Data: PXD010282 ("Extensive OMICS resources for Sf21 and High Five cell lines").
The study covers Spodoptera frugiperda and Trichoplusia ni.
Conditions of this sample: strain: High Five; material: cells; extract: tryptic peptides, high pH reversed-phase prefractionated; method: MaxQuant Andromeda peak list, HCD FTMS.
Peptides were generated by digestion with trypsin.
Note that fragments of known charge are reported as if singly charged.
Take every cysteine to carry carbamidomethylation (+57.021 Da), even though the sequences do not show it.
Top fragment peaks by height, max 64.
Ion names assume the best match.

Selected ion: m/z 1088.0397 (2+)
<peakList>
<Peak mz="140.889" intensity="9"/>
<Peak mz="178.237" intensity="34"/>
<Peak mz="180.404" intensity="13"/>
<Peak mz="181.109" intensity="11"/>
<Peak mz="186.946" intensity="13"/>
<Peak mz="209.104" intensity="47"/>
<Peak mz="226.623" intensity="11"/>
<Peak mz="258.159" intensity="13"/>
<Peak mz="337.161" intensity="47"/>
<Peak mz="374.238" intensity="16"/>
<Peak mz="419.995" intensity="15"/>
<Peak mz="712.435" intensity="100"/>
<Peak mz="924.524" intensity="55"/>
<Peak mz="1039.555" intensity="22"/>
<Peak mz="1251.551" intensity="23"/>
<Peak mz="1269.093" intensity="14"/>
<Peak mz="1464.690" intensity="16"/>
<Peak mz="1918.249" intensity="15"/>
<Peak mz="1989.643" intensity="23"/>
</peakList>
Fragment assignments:
m/z 181.109: a2
m/z 209.104: b2
m/z 337.161: b3
m/z 374.238: y3
m/z 712.435: y6
m/z 924.524: y8
m/z 1039.555: y9
m/z 1251.551: b11
Match: AHQQENSLLDDPDPLQNLK (very likely, 90%)
PTMs: none; Chemical formula: C92H147N27O34; Calculated mass: 2174.0604 Da; Error: +2.1 ppm; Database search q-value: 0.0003; Protein: Uncharacterized protein LOC113503520 (LOC113503520, A0A7E5WKN4); Measured neutral mass: 2174.065 Da; Order not fixed by the main ion series: A1-H2, Q4-D10, P12-D13, P14-Q16, N17-K19